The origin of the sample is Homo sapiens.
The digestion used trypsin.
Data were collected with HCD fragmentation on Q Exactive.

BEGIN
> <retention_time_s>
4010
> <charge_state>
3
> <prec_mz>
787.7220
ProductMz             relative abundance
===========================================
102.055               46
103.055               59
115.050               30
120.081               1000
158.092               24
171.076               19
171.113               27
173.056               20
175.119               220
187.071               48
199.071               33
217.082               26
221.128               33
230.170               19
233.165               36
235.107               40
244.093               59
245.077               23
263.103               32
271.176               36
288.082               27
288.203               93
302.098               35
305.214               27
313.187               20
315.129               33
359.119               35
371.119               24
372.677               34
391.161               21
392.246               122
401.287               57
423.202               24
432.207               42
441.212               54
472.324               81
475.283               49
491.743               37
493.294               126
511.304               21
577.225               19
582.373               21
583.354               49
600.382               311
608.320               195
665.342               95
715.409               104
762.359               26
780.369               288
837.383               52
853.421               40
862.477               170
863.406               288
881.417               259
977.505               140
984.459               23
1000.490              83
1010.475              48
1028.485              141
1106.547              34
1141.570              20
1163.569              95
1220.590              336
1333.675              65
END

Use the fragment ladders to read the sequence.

Since the precursor at m/z 787.7220 has charge 3+, its neutral mass is 2360.144 Da.

Stepping through the y ions from the C-terminus, beginning from water plus a proton (19.018):
y1 175.119: +156.101 = R
y2 288.203: +113.084 = L/I
y3 401.287: +113.084 = L/I
y4 472.324: +71.037 = A
y5 600.382: +128.058 = Q
y6 715.409: +115.027 = D
y7 862.477: +147.068 = F
y8 977.505: +115.028 = D
y9 1106.547: +129.042 = E
y10 1163.569: +57.022 = G
y11 1220.590: +57.021 = G
y12 1333.675: +113.085 = L/I
Mass difference, last y ion to MH+: 1027.48 = an open gap

b ions: N-terminus first, starting mass one proton (1.007):
b1 392.246: +391.239 = S with the terminal +304.21
b2 493.294: +101.048 = T
b3 608.320: +115.026 = a mass that would fit D
b4 665.342: +57.022 = G
b5 780.369: +115.027 = D
b6 881.417: +101.048 = T
b7 1028.485: +147.068 = F
b8 1141.570: +113.085 = L/I

Partial sequence: (+304.21)-ST(115.026 Da)GDTFLGGEDFDQALLR. L stands for leucine or isoleucine, which have the same mass.

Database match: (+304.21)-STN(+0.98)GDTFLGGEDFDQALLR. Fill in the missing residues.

N(+0.98) weighs 115.027, for the gap of 115.026.
Peptide mass: 2360.146 Da (calculated).

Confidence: very strong, 99%
Peak labels:
| m/z | ion |
|---|---|
| 175.119 | y1 |
| 288.203 | y2 |
| 401.287 | y3 |
| 472.324 | y4 |
| 600.382 | y5 |
| 715.409 | y6 |
| 862.477 | y7 |
| 977.505 | y8 |
| 1106.547 | y9 |
| 1163.569 | y10 |
| 1220.590 | y11 |
| 1333.675 | y12 |
| 392.246 | b1 |
| 493.294 | b2 |
| 608.320 | b3 |
| 665.342 | b4 |
| 780.369 | b5 |
| 881.417 | b6 |
| 1028.485 | b7 |
| 1141.570 | b8 |
| 158.092 | y1-17 |
| 271.176 | y2-17 |
| 583.354 | y5-17 |
| 475.283 | b2-18 |
| 762.359 | b5-18 |
| 863.406 | b6-18 |
| 1010.475 | b7-18 |
| 853.421 | a6 |
| 1000.490 | a7 |
| 115.050 | internal GG |
| 171.113 | internal LG |
| 173.056 | internal N(+0.98)G |
| 187.071 | internal GE |
| 199.071 | internal TN(+0.98)-18 |
| 217.082 | internal TN(+0.98) |
| 235.107 | internal DF-28 |
| 244.093 | internal DQ |
| 245.077 | internal ED |
| 263.103 | internal DF |
| 288.082 | internal N(+0.98)GD |
| 302.098 | internal GED |
| 313.187 | internal QAL |
| 315.129 | internal DQA |
| 359.119 | internal GGED |
| 391.161 | internal FDQ |
| 102.055 | imm. E |
| 120.081 | imm. F |
| 305.214 | intact tag |